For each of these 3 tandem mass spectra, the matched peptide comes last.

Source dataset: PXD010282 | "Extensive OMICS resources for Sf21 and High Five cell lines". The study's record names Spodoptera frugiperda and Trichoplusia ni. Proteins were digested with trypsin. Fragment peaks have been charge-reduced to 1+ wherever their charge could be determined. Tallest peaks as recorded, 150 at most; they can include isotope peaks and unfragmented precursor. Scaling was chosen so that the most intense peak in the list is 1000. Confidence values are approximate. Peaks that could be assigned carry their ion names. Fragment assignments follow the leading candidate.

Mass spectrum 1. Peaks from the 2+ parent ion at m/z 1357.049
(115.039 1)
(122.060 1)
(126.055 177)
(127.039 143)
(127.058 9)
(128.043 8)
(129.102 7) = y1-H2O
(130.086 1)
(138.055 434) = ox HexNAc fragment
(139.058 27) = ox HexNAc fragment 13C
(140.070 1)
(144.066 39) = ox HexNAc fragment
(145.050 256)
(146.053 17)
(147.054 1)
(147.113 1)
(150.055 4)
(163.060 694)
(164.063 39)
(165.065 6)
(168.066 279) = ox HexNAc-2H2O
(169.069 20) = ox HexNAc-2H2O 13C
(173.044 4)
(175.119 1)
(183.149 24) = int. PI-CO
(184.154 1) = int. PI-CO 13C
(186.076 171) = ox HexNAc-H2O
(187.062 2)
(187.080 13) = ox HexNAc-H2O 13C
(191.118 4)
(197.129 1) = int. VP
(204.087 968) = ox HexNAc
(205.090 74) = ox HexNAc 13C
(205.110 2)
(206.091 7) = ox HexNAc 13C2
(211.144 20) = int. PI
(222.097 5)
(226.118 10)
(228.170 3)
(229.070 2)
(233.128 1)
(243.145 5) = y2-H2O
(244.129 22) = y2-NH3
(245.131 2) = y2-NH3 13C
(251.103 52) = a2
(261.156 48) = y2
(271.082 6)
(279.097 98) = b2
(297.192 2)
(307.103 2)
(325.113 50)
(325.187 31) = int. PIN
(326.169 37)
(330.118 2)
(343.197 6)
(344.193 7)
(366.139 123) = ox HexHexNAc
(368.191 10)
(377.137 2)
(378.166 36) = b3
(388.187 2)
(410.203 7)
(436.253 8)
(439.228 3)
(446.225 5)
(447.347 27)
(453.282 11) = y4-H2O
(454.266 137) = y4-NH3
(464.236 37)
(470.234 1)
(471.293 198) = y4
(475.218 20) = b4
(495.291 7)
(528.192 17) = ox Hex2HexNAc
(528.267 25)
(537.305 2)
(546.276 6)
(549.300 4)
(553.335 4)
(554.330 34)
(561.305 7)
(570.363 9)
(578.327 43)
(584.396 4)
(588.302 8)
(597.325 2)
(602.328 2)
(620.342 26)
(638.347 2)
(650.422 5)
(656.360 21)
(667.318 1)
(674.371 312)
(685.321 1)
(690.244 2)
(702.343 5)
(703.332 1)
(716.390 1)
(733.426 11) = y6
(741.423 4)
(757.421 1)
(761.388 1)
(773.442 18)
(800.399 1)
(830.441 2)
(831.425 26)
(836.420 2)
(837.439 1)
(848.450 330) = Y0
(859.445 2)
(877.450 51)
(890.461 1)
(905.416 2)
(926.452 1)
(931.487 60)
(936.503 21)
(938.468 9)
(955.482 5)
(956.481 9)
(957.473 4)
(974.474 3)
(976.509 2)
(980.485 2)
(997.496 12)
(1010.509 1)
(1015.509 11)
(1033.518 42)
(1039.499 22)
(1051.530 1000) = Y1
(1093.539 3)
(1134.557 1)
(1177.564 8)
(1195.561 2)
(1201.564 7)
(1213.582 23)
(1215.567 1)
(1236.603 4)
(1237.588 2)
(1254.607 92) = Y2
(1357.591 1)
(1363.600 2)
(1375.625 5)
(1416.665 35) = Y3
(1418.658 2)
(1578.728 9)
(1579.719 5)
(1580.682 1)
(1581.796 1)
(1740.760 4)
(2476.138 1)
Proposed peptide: DYVPIN[+1864.6342]K [very likely]
Chemical formula: C109H177N11O67; Observed mass: 2712.083 Da; Order not fixed by the main ion series: N6-K7

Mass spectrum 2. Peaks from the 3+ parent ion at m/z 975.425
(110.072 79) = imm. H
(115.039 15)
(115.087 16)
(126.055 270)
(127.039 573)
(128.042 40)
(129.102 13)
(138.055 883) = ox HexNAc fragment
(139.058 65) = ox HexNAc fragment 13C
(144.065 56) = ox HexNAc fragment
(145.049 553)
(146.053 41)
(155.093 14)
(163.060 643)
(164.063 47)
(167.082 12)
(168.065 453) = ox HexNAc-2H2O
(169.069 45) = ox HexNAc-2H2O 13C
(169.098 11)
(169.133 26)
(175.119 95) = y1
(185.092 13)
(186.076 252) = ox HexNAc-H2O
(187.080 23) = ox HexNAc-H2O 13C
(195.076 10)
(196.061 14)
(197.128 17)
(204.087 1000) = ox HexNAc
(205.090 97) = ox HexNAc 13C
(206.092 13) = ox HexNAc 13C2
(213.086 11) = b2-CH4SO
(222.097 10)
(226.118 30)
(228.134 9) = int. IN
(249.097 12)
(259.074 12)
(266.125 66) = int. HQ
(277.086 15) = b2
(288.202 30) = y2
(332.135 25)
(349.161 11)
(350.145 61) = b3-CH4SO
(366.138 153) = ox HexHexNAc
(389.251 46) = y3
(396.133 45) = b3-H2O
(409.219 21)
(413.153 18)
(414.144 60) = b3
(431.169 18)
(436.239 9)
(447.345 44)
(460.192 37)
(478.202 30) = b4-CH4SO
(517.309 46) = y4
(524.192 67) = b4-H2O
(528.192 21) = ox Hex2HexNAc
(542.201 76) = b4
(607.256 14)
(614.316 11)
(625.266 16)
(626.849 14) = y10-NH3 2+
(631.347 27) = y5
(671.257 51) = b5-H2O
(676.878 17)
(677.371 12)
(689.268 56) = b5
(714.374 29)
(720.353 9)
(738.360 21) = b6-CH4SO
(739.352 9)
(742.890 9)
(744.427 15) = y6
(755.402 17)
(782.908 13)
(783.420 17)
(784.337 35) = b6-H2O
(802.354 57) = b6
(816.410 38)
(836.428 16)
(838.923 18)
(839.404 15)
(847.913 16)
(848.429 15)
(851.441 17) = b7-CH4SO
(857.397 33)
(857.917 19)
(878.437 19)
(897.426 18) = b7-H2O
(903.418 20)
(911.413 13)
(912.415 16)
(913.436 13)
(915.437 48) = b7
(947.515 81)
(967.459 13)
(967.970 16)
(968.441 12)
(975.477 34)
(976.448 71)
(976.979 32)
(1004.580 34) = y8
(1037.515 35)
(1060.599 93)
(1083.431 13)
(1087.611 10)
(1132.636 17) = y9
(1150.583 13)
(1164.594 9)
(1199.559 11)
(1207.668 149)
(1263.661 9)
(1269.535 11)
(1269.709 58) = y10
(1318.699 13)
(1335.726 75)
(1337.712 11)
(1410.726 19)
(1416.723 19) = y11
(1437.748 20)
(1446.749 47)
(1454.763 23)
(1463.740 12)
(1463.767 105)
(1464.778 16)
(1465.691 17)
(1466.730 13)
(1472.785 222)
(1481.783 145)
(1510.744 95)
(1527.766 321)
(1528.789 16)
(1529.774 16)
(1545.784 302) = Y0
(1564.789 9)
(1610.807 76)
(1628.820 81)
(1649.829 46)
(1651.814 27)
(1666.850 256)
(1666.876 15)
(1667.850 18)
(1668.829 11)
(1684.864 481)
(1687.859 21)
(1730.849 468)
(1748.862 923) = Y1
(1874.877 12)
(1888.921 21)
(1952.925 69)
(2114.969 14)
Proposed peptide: EM[+15.9949]HQFLIN[+1378.4757]QTLR [very likely]
Chemical formula: C119H194N22O60S; Observed mass: 2923.253 Da; Order not fixed by the main ion series: none

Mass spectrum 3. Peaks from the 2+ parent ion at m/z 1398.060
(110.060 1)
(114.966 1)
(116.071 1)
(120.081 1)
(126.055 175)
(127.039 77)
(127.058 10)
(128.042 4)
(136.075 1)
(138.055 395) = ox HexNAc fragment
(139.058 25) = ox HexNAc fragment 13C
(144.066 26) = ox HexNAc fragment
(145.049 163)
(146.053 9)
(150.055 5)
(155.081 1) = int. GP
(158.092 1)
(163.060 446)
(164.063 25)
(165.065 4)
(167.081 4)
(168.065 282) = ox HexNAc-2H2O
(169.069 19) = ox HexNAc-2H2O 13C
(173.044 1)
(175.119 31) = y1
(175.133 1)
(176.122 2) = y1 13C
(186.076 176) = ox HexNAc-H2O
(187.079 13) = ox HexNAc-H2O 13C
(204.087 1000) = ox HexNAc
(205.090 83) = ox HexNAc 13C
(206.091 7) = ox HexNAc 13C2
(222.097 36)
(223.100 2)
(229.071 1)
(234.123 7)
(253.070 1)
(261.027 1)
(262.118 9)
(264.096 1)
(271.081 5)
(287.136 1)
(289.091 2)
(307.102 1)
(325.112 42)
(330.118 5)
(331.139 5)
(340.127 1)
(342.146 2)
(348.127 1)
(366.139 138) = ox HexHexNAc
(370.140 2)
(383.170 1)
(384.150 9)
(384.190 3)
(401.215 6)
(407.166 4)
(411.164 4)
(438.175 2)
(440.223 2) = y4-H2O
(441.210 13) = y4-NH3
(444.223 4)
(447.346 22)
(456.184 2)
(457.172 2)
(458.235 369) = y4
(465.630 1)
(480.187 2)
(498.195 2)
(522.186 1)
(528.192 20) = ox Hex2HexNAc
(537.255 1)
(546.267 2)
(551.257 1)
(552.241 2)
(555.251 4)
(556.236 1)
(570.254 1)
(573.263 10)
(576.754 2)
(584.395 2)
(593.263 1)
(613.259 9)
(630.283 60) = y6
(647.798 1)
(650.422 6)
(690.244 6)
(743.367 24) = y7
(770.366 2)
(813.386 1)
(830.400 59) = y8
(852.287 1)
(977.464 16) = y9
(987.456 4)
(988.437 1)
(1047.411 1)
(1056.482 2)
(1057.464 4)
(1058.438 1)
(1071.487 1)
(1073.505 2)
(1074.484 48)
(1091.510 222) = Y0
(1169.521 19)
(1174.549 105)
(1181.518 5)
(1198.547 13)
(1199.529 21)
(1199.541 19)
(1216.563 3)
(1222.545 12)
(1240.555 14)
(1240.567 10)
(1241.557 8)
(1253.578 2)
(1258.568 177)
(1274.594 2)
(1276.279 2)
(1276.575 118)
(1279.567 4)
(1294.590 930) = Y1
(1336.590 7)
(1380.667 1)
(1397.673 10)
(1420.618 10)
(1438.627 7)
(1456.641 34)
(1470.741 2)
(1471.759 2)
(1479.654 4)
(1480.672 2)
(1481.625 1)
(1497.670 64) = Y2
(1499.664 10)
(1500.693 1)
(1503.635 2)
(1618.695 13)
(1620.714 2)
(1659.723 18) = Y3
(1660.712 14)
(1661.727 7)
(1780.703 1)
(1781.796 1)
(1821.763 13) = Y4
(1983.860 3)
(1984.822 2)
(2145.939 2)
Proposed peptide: N[+1702.5813]FSIGDGPER at M+1 [very likely]
Chemical formula: C110H176N16O67; Observed mass: 2794.105 Da (M+1 peak); Order not fixed by the main ion series: G5-D6, G7-E9